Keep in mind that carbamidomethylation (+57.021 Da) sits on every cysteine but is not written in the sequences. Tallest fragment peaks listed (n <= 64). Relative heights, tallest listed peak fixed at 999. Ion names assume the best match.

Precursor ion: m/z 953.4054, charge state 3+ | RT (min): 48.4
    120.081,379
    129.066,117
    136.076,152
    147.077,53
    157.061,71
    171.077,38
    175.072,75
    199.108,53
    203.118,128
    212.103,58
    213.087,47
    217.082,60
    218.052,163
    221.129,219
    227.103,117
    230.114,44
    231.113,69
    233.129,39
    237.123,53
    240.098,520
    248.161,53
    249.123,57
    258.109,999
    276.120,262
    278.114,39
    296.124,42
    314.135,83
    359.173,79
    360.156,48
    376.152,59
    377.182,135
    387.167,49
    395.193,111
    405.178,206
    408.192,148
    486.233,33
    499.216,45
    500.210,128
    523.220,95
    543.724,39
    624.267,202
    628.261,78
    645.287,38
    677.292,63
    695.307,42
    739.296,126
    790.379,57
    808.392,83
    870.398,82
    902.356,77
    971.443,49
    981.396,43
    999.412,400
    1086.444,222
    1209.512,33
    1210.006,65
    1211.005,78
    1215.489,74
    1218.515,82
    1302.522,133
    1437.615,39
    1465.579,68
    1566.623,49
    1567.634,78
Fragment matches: y2 +TK 248.16, y3 +C 408.19, y4 +D 523.22, y5 +T 624.27, y6 +D 739.30, y7 +Y 902.36, y8 +P 999.41, y8^2 500.21, y9 +S 1086.44, y9^2 543.72, y10 +E 1215.49, y11 +S 1302.52, y12 +Y 1465.58, y13 +T 1566.62, y20^2 1218.52, b2 +SS 175.07, b3 +T 276.12, y8-H2O 981.40, y20-H2O^2 1209.51, y20-NH3^2 1210.01, b2-H2O 157.06, b3-H2O 258.11, b4-H2O 405.18, a2 147.08, int. PE-CO 199.11, int. ES 217.08, int. TF-CO 221.13, int. PE 227.10, int. TF-H2O 231.11, int. TF 249.12, int. PES-H2O 296.12, int. PES 314.14, int. PYD 376.15, int. NEK(gg) 486.23, int. PESAN 499.22, int. PESANE 628.26, imm(F) 120.08, imm(Y) 136.08, y13 13C 1567.63
Hits:
1. SSTFPESANEK(gg)TYSESPYDTDCTK - 99%
Modifications: a diglycine remnant of ubiquitin on K11
Molecular formula: C119H176N30O50S
Calculated mass: 2857.1872 Da
Precursor error: +2.5 ppm
Explained intensity: 70%
Cleavages seen: 15 of 23
Source protein: Coiled-coil domain-containing protein 186 (CCDC186, Q7Z3E2)
Protein positions: 124-147
Taxon: Homo sapiens
Observed mass: 2857.194 Da

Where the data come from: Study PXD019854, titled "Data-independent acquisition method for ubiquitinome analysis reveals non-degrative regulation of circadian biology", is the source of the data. The sample was obtained from Homo sapiens. The sample: strain: U2OS; material: cells; treatment: MG132 (proteasome inhibitor); dose: 10 µM; time: 4 h; medium: DMEM with 10% fetal bovine serum; extract: diGly (K-ε-GG) antibody enrichment; fraction: pool P2. Protease: trypsin. Instrument used: Q Exactive. Fragmentation used: HCD.